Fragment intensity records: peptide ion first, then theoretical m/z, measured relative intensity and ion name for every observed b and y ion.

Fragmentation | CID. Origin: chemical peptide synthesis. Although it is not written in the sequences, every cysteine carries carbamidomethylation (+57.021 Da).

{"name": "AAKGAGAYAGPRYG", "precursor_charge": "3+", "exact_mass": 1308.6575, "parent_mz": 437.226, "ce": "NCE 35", "mass": [549.278,492.257,409.711,381.201,310.661,690.357,620.315,275.143,345.682,527.294,246.632,392.193,395.204,761.394,427.711,536.288,136.092,271.176,399.235,456.257,584.299,617.820,619.817,818.416,200.121,239.103,328.198], "y": [100,88,85,69,47,33,30,27,23,19,18,16,12,10,9,9,5,5,4,4,3,3,3,3,2,2,2], "label": ["y5","y4","b10 2+","b9 2+","y6 2+","b8","y6","y5 2+","b8 2+","b7","y4 2+","y7 2+","y3","b9","y8 2+","b12 2+","b3 2+","b3","b5","b6","y12 2+","b13 2+","y13 2+","b10","b5 2+","y2","b4"]}

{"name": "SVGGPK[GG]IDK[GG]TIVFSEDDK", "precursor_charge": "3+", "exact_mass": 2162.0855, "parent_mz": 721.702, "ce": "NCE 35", "mass": [839.378,989.000,662.865,740.310,712.399,931.978,648.328,951.484,952.462,593.241,606.323,555.799,960.489,829.449,1053.510,705.841,753.425,640.341,785.933,868.452,262.140,1008.997,506.209,377.167,762.383,883.452,893.970,244.129,1110.590,301.151,370.659,476.735,527.259,1038.534,253.608,297.124,398.203], "y": [100,71,62,51,47,36,27,27,24,20,19,15,15,13,13,12,12,11,11,10,8,7,5,4,4,4,4,3,3,2,2,2,2,2,1,1,1], "label": ["y7","y16 2+","b11 2+","y6","b12 2+","y14 2+","y10 2+","b16 2+","y8","y5","b10 2+","b9 2+","y15 2+","b14 2+","y9","y11 2+","b7","b6","b13 2+","b8","y2","b17 2+","y4","y3","y12 2+","y13 2+","b15 2+","b3","b9","b4","y6 2+","y8 2+","y9 2+","y17 2+","y4 2+","y5 2+","b5"]}

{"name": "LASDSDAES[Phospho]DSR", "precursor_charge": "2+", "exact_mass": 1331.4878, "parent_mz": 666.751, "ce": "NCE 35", "mass": [574.691,544.176,1148.374,262.151,744.256,859.283,946.315,589.246,610.209,387.187,789.326,1071.351,1061.342,272.160,377.178,474.219,473.661,1219.411,673.219,956.324,372.632,430.145,531.175,660.284,1158.383], "y": [100,44,43,34,34,33,33,32,30,18,16,16,15,10,9,7,5,4,3,3,2,2,2,2,1], "label": ["y10 2+","y4","y10","y2","y6","y7","y8","b6","y11 2+","b4","b8","b10","y9","b3","y3","b5","y8 2+","y11","y5","b9","y6 2+","y7 2+","y9 2+","b7","b11"]}

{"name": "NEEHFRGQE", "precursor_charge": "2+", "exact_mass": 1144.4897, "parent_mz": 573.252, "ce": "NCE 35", "mass": [499.726,636.310,773.369,510.194,451.709,387.188,373.135,902.411,244.093,489.242,516.231,657.263,255.601,870.385,318.659], "y": [100,42,38,33,28,25,19,17,13,13,9,9,5,5,3], "label": ["b8 2+","y5","y6","b4","y7 2+","y6 2+","b3","y7","b2","y4","y8 2+","b5","b4 2+","b7","y5 2+"]}

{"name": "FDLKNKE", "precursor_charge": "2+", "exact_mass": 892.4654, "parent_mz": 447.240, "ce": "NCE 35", "mass": [316.192,631.377,263.103,373.706,746.420,518.293,390.198,148.060,618.325,376.187,504.282,276.155], "y": [100,66,43,31,27,26,21,13,8,6,4,3], "label": ["y5 2+","y5","b2","y6 2+","b6","y4","y3","y1","b5","b3","b4","y2"]}

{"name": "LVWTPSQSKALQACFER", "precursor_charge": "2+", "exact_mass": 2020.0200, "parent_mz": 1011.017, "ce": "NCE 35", "mass": [761.378,812.430,994.477,1521.748,811.901,810.356,923.440,682.298,1211.678,1209.604,1122.572,500.287,611.261,904.941,954.475,712.851,1339.737,684.372,1424.695,399.239,451.230,899.462,1098.594,1337.663,1622.796,605.306,669.335,670.372,1410.774,1027.557], "y": [100,66,51,42,33,23,23,20,17,16,12,11,11,11,10,6,6,5,5,4,4,4,4,4,4,2,2,2,2,1], "label": ["y13 2+","b7","y8","y13","y14 2+","y6","y7","y5","b11","y10","y9","b4","y4","y15 2+","y16 2+","y12 2+","b12","b6","y12","b3","y3","b8","b10","y11","y14","y10 2+","y11 2+","b12 2+","b13","b9"]}

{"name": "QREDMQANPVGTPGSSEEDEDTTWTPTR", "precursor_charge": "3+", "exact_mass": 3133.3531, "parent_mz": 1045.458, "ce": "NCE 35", "mass": [904.384,1081.480,954.908,973.416,983.419,957.418,1381.578,1327.606,1138.501,474.267,1169.537,1807.762,660.277,859.373,1238.049,862.442,761.394,1014.932,373.219,664.307,1187.490,1226.558,977.469,1106.511,1350.581,1221.538,788.336,1136.967,1331.054,529.237,675.794,1479.623,611.273,613.783,712.833,855.858,892.897,1070.468,1480.628,783.831,1303.569,1481.680,1566.655,1653.688,1965.831,330.677,487.211,740.315,741.344,784.860,1032.953,1079.453,1430.104,394.671,489.238,553.759,585.272,828.376,1361.083,1424.659,1710.709,414.210,535.738,1174.020,1503.655,1568.712,1655.744], "y": [100,67,41,41,39,34,27,26,25,24,24,21,19,19,18,16,15,13,12,12,11,10,9,9,9,8,7,7,7,6,6,6,5,5,5,5,5,5,5,4,4,4,4,4,4,3,3,3,3,3,3,3,3,2,2,2,2,2,2,2,2,1,1,1,1,1,1], "label": ["y16 2+","y20 2+","y17 2+","b8","y18 2+","b18 2+","b25 2+","b12","y21 2+","y4","b10","y16","b5","b7","y23 2+","y7","y6","b19 2+","y3","b12 2+","b22 2+","b11","y8","y9","y11","y10","b6","b21 2+","b24 2+","b4","y11 2+","y12","y10 2+","b11 2+","b13 2+","y15 2+","b17 2+","b9","b27 2+","y13 2+","y24 2+","b14","y13","y14","y18","y5 2+","b8 2+","y12 2+","b14 2+","b15 2+","y19 2+","b20 2+","b26 2+","b6 2+","y8 2+","y9 2+","b10 2+","b16 2+","y25 2+","b13","y15","b3","b9 2+","y22 2+","y27 2+","b15","b16"]}